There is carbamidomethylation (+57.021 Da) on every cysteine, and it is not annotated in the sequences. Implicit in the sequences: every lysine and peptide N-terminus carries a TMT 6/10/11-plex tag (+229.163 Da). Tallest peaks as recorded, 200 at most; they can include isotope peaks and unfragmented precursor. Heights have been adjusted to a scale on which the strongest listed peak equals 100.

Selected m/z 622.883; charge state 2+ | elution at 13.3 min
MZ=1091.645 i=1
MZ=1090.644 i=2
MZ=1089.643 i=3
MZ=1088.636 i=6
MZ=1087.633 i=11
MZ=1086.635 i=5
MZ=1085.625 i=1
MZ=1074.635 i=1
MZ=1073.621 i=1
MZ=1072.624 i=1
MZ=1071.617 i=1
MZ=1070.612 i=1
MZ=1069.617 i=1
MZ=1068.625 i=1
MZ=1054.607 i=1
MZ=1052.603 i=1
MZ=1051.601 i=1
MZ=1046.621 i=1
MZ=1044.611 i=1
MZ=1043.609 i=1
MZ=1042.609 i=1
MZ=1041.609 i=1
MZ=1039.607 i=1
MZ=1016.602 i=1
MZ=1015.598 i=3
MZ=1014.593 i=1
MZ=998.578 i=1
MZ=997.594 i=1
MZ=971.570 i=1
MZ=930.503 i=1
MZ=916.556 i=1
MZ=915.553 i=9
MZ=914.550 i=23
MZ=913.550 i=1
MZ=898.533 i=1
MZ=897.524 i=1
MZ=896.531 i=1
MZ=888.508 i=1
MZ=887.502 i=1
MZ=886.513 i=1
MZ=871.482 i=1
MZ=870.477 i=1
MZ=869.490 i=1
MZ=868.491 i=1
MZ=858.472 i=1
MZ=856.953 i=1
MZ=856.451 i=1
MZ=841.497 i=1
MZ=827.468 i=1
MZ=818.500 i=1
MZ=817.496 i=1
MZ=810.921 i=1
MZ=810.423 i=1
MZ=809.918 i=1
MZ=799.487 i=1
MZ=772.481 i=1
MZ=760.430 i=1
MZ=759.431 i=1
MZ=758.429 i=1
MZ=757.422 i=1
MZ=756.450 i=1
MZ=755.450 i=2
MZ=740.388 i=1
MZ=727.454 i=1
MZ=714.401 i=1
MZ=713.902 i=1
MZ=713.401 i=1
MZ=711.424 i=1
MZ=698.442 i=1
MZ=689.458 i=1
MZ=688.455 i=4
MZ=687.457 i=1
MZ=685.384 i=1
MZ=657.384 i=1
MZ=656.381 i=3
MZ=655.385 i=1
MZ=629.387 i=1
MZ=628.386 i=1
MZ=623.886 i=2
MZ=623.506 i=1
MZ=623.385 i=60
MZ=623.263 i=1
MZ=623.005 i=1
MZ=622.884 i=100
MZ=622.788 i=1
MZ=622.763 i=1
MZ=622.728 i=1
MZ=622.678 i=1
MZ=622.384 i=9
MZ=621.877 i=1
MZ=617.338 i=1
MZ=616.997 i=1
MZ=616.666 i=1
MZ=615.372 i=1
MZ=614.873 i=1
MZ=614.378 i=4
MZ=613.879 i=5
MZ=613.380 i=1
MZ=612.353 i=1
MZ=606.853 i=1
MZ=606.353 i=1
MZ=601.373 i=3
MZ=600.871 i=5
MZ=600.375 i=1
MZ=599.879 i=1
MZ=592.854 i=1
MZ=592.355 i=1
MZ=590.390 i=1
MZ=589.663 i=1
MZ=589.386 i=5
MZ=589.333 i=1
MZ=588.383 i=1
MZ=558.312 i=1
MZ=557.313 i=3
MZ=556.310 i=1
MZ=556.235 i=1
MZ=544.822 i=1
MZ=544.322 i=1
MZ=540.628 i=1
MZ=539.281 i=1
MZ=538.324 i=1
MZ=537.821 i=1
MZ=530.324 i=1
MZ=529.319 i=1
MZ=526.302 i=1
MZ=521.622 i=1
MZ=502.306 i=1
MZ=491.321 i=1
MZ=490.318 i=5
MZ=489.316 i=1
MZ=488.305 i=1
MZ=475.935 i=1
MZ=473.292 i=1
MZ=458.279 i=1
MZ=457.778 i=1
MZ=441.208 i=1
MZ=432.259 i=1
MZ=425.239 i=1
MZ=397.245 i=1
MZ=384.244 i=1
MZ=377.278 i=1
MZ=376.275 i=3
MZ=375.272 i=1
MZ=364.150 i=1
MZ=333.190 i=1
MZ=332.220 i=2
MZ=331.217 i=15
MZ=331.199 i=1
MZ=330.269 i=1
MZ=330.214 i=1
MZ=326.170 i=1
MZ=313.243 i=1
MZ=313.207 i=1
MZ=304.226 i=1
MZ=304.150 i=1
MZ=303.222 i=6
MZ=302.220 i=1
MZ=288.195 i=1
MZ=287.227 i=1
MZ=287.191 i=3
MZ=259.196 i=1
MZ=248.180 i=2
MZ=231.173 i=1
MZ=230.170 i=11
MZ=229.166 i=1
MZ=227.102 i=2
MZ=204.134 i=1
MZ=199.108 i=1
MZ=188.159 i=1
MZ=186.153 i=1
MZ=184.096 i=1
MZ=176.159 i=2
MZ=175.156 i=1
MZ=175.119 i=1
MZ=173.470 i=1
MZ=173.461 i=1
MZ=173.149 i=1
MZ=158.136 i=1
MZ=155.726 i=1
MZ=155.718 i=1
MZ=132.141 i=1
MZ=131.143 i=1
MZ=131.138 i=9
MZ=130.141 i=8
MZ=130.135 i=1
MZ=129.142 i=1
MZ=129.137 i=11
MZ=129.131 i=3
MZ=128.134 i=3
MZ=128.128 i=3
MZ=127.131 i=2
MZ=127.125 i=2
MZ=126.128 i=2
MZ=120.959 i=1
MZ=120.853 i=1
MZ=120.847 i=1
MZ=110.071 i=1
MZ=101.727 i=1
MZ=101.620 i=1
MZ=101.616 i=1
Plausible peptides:
* TPEVVNK: near certain, 99%
PTMs: only the fixed ones | Chemical formula: C50[13C]8H99N11[15N]2O16 | Monoisotopic mass: 1243.7542 Da | Intensity explained: 78% | Bond coverage: 6 of 6 | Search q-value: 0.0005 | Protein match: Putative heat shock protein (CTHT_0055270, G0SBY8) | Order taken from the database: none
Interpreted peaks: 126.128 (reporter ion), 127.125 (reporter ion), 127.131 (reporter ion), 128.128 (reporter ion), 128.134 (reporter ion), 129.131 (reporter ion), 129.137 (reporter ion), 129.142 (reporter ion), 130.135 (reporter ion), 130.141 (reporter ion), 131.138 (reporter ion), 131.143 (reporter ion), 132.141 (reporter ion iso1), 199.108 (int PE-CO), 227.102 (int PE), 230.170 (intact tag), 231.173 (intact tag iso1), 303.222 (a1), 304.226 (a1 iso1), 326.170 (int PEV), 331.217 (b1), 332.220 (b1 iso1), 376.275 (y1), 377.278 (y1 iso1), 425.239 (int PEVV), 457.778 (y6++), 458.279 (y6++ iso1), 473.292 (y2-NH3), 490.318 (y2), 491.321 (y2 iso1), 529.319 (a3), 530.324 (a3 iso1), 539.281 (int PEVVN), 557.313 (b3), 558.312 (b3 iso1), 589.386 (y3), 590.390 (y3 iso1), 613.879 (p-H2O++), 614.378 (p-H2O++ iso1), 622.884 (p++), 623.385 (p++ iso1), 623.886 (p++ iso2), 628.386 (a4), 629.387 (a4 iso1), 656.381 (b4), 657.384 (b4 iso1), 688.455 (y4), 689.458 (y4 iso1), 727.454 (a5), 755.450 (b5), 756.450 (b5 iso1), 799.487 (y5-H2O), 817.496 (y5), 818.500 (y5 iso1), 841.497 (a6), 869.490 (b6), 896.531 (y6-H2O), 897.524 (y6-NH3), 898.533 (y6-NH3 iso1), 914.550 (y6), 915.553 (y6 iso1), 916.556 (y6 iso2)

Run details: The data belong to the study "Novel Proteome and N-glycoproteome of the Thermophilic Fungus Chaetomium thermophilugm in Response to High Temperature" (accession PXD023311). Taxon: Thermochaetoides thermophila. The sample: strain: CGMCC 3.17990; material: mycelium; medium: CCM medium; time: 3 days growth; temperature: 30, 50 and 55 °C mixed in one TMT set; fraction: 2. Proteins were cut into peptides with trypsin. The fragmentation method was HCD, and the measurements were made on Q Exactive Plus.